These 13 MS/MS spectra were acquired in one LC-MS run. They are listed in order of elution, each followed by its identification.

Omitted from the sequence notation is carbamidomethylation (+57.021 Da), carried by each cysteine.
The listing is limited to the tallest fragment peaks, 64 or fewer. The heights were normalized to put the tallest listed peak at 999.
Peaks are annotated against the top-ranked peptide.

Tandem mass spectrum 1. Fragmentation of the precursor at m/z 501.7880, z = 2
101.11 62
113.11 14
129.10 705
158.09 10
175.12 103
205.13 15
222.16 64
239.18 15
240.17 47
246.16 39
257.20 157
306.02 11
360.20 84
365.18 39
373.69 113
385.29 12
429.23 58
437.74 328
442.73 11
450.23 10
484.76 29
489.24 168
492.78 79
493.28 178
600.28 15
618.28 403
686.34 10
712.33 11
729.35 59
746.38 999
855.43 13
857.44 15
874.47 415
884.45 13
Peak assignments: y1 = 175.12, y7 = 746.38, y7++ = 373.69, y8 = 874.47, y8++ = 437.74, b2 = 257.20, y1-NH3 = 158.09, y7-NH3 = 729.35, y7-NH3++ = 365.18, y8-NH3 = 857.44, y8-NH3++ = 429.23, b2-H2O = 239.18, b2-NH3 = 240.17, a1 = 101.11, precursor-H2O++ = 492.78, precursor-NH3++ = 493.28
Top hit: KKQGTDAVR - 90%
Mods: none

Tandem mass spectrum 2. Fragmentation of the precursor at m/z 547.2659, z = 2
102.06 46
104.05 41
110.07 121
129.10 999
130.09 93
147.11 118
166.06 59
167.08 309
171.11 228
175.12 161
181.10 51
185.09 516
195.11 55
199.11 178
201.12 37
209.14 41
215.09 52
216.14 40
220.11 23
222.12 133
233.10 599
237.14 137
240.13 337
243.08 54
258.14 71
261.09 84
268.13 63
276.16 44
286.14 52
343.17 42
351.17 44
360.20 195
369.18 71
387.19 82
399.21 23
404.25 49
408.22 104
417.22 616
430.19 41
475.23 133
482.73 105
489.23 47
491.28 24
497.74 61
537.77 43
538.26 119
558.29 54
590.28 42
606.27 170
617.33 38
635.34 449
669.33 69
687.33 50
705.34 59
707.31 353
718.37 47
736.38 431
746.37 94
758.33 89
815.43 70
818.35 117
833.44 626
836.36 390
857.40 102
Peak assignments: y1 = 147.11, y2 = 276.16, y3 = 404.25, y4 = 491.28, y6 = 635.34, y7 = 736.38, y8 = 833.44, y8++ = 417.22, b2 = 261.09, y1-H2O = 129.10, y1-NH3 = 130.09, y2-H2O = 258.14, y6-H2O = 617.33, y7-H2O = 718.37, y8-H2O = 815.43, y8-H2O++ = 408.22, b2-H2O = 243.08, a1 = 102.06, a2 = 233.10, precursor-H2O++ = 538.26, int. PTS-H2O = 268.13, int. PTS = 286.14, int. PTSGS = 430.19, int. PTSGSK = 558.29, imm(M) = 104.05
Top hit: EMPTSGSKEK - 99%
Mods: none
Likely interfering peptide: EKETMDNAR (2+, m/z 547.25): y1 = 175.12, y3 = 360.20, b3 = 387.19, y4 = 475.23, y5 = 606.27, y6 = 707.31, y7 = 836.36

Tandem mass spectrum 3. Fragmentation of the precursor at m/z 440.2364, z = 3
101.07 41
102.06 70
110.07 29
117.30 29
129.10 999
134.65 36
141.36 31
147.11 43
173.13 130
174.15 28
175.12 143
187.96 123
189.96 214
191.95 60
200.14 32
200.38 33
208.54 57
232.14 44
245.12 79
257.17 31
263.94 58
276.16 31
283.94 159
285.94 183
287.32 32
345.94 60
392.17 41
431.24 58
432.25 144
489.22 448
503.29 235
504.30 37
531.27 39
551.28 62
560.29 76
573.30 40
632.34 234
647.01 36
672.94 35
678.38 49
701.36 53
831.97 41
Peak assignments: y1 = 175.12, y4 = 432.25, y5 = 503.29, y6 = 632.34, y8++ = 431.24, y10++ = 560.29, b2 = 200.14, y10-H2O++ = 551.28, imm(E) = 102.06
Top hit: AKEETKEAGSLR - 99%
Mods: none

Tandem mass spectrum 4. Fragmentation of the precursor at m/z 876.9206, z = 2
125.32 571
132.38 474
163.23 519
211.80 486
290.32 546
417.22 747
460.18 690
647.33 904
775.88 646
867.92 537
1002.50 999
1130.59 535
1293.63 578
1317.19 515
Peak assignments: y4 = 417.22, y9 = 1002.50, y10 = 1130.59, y11++ = 647.33, y13++ = 775.88, b4 = 460.18, precursor-H2O++ = 867.92
Top hit: MAEQYKEQAEKGNAR - 90%
Mods: none

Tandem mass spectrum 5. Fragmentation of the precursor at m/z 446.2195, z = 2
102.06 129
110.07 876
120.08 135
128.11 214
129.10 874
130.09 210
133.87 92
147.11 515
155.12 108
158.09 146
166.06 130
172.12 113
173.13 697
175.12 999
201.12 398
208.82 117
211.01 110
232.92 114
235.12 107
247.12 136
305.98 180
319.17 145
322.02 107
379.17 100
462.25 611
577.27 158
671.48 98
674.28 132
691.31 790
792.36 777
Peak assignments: y1 = 175.12, y3 = 462.25, y4 = 577.27, y5 = 691.31, y6 = 792.36, b2 = 201.12, y1-NH3 = 158.09, y5-NH3 = 674.28, a2 = 173.13
Top hit: VTNDWTR - 99%
Mods: none

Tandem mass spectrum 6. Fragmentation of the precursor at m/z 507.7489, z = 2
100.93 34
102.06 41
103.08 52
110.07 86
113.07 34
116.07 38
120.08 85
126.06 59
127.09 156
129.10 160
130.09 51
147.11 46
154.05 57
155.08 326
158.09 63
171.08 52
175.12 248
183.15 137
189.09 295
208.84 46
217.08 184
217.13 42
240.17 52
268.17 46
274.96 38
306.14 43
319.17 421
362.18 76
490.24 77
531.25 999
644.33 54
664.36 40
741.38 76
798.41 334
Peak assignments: y1 = 175.12, y3 = 319.17, y5 = 531.25, y6 = 644.33, y7 = 741.38, y8 = 798.41, b2 = 217.08, y1-NH3 = 158.09, a2 = 189.09, int. GP-CO = 127.09, int. GP = 155.08, int. GPL = 268.17, imm(E) = 102.06
Top hit: SEGPLPDSGR - 99%
Mods: none

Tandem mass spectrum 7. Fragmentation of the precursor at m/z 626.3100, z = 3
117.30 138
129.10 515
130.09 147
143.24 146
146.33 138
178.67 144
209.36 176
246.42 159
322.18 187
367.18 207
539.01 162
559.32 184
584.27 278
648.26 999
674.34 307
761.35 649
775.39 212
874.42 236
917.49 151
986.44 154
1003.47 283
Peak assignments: y5 = 559.32, y6 = 674.34, y7 = 775.39, y9 = 1003.47, b6 = 648.26, b7 = 761.35, b8 = 874.42, y1-H2O = 129.10, y1-NH3 = 130.09, y9-NH3 = 986.44, b6-CH4SO = 584.27
Top hit: KGGEM[+15.9949]EILNNTDNQGIK - 90%
Mods: oxidation on M5

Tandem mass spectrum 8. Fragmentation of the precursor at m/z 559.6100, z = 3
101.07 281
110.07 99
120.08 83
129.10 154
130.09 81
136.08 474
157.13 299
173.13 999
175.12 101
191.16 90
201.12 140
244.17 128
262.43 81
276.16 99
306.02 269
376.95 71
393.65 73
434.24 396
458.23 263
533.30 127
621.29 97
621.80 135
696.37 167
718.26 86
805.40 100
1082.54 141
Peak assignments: y1 = 175.12, y4 = 434.24, y5 = 533.30, y6 = 696.37, y10 = 1082.54, b2 = 201.12, a2 = 173.13, a3 = 244.17, imm(H) = 110.07, imm(Y) = 136.08
Top hit: TVAEGHGDTLYVGTTR - 90%
Mods: none

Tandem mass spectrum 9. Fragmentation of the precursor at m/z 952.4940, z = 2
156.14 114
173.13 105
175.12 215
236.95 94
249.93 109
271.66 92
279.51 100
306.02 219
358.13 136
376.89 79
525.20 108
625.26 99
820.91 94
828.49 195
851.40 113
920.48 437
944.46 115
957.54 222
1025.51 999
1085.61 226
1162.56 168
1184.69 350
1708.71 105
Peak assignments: y1 = 175.12, y7 = 828.49, y8 = 957.54, y9 = 1085.61, y10 = 1184.69, a2 = 173.13
Top hit: SLM[+15.9949]EQDVKENEALLLR - 90%
Mods: oxidation on M3

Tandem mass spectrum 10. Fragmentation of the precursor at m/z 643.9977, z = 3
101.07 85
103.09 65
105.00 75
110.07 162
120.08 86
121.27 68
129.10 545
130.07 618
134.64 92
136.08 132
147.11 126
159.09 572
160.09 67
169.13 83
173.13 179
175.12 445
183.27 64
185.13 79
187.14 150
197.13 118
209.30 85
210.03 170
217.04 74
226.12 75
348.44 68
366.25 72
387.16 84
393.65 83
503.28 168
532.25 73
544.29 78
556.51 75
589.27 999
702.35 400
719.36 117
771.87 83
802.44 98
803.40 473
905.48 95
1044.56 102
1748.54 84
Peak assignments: y1 = 175.12, y4 = 532.25, y5 = 589.27, y6 = 702.35, y7 = 803.40, y3-NH3 = 387.16, b2-H2O++ = 120.08, int. LA = 185.13, imm(Q) = 101.07, imm(W) = 159.09, imm(W) 13C = 160.09
Top hit: KQGLLASENWTLGQNDR - 90%
Mods: none

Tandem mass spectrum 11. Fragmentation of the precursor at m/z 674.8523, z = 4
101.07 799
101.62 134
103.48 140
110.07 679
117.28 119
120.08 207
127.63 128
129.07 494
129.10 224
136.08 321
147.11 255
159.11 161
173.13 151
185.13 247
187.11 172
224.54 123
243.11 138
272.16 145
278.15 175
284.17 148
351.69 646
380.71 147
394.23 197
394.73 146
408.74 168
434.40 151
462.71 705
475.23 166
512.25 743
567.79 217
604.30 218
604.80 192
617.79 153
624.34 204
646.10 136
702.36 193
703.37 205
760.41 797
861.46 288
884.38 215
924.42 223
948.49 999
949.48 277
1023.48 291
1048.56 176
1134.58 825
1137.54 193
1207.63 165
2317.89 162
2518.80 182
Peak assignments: y1 = 147.11, y2 = 284.17, y6 = 760.41, y6++ = 380.71, y7 = 861.46, y8 = 948.49, y10 = 1134.58, y10++ = 567.79, y11++ = 624.34, b2 = 129.07, b3 = 243.11, y1-H2O = 129.10, a2 = 101.07, int. SV-CO = 159.11, int. AI = 185.13, int. SV = 187.11, int. ALS = 272.16, imm(H) = 110.07, imm(F) = 120.08
Top hit: GANPGFHEAIGDVLALSVSTPEHLHK - 90%
Mods: none

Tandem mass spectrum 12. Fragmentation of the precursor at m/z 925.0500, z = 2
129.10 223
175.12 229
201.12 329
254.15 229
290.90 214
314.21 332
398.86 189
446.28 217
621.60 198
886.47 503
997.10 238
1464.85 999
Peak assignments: y1 = 175.12, y8 = 886.47, y14 = 1464.85, b2 = 201.12, b3 = 314.21, int. PGV = 254.15
Top hit: TVLAPGVVLIVQQGDLAR - 90%
Mods: none

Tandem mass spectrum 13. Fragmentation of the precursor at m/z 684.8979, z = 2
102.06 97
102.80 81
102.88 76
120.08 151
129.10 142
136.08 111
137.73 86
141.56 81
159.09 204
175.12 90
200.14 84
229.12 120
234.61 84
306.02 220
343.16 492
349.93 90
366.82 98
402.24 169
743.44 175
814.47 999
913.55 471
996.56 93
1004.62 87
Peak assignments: y1 = 175.12, y3 = 402.24, y6 = 743.44, y7 = 814.47, y8 = 913.55, b2 = 229.12, b3 = 343.16
Top hit: LDNLVAILDINR - 99%
Mods: none

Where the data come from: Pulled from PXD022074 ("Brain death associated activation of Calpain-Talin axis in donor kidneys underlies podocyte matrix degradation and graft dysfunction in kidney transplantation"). The origin of the sample is Homo sapiens. Biopsies homogenised in RIPA with inhibitors; pools of five per outcome separated by SDS-PAGE, lanes cut into horizontal slices, in-gel reduction, alkylation and trypsin digestion; nano-UHPLC-MS/MS on Q Exactive HF, label-free. Recorded for this sample: run type: fraction series; material: kidney cortex biopsy, pooled; fraction: gel slice 05. The proteins had been digested by trypsin. Measurements were performed with Q Exactive HF as the instrument.